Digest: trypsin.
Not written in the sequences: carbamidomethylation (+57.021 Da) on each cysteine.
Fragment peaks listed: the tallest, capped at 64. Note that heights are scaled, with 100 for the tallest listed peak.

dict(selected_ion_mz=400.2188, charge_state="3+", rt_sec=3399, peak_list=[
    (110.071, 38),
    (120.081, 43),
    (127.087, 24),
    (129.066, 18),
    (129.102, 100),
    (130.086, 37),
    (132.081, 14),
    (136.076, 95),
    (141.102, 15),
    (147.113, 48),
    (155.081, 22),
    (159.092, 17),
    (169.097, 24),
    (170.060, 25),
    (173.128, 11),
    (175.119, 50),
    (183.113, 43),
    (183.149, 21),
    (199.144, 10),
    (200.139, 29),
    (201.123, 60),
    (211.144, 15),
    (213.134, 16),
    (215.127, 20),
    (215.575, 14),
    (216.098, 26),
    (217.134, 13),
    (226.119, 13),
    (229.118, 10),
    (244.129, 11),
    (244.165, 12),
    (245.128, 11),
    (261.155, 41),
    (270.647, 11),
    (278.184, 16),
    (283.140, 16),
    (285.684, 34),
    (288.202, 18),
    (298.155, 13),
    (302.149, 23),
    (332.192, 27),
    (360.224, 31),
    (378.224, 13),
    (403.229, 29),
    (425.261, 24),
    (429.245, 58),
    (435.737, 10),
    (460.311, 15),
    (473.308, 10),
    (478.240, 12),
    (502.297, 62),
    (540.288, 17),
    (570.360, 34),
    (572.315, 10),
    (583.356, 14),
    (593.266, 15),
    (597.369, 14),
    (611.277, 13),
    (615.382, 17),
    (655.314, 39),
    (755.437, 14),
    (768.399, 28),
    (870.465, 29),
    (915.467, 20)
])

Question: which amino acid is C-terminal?
Lysine, written K.

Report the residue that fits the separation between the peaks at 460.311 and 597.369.
A gap of 137.058 fits histidine (H), residue mass 137.059.

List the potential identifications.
{"TNIDGTHSLLK": "strong, 95%"}

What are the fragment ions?
129.102	y1-H2O
147.113	y1
110.071	immonium H
130.086	y1-NH3
870.465	y8
216.098	b2
460.311	y4
597.369	y5
755.437	y7
378.224	y7^2+
435.737	y8^2+

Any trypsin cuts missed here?
There are none.

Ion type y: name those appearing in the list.
y1, y4, y5, y7 and y8.

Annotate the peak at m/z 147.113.
The ion observed at m/z 147.113 is y1. It represents the last residue (K), charge 1+.